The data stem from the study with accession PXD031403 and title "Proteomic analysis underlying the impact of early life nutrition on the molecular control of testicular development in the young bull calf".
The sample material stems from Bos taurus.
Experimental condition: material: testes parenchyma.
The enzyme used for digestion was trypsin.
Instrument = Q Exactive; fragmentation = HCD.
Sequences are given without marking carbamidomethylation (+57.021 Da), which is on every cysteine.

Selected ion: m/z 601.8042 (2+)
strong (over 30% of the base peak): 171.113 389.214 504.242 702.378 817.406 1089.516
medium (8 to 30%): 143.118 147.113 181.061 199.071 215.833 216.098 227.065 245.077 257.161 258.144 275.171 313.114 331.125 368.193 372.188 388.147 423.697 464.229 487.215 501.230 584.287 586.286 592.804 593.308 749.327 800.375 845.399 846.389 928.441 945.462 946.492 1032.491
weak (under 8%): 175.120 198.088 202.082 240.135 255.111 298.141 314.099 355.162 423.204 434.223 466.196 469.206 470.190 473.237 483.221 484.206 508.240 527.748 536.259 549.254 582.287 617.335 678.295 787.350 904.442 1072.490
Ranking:
1. LGSQDVVDNQK, firm, 99%
Error: -0.0 ppm
Share of listed intensity explained: 71%
Protein: Gasdermin E (GSDME, E1BFC3)
Stretches of unproven order: none
Ion assignments:
y1	147.113
y2	275.171
y3	389.214
y4	504.242
y6	702.378
y7	817.406
y8	945.462
y8 2+	473.237
y9	1032.491
y10	1089.516
b2	171.113
b3	258.144
b5	501.230
b9	928.441
y2-H2O	257.161
y3-NH3	372.188
y4-NH3	487.215
y5-NH3	586.286
y7-NH3	800.375
y8-H2O 2+	464.229
y9-NH3 2+	508.240
y10-NH3	1072.490
y10-H2O 2+	536.259
b3-H2O	240.135
b4-H2O	368.193
b5-H2O	483.221
b5-NH3	484.206
b6-H2O	582.287
a2	143.118
p-H2O 2+	592.804
SQ-H2O internal	198.088
SQ internal	216.098
SQD-H2O internal	313.114
SQD internal	331.125
GSQD internal	388.147
p-H2O 2+ isotope	593.308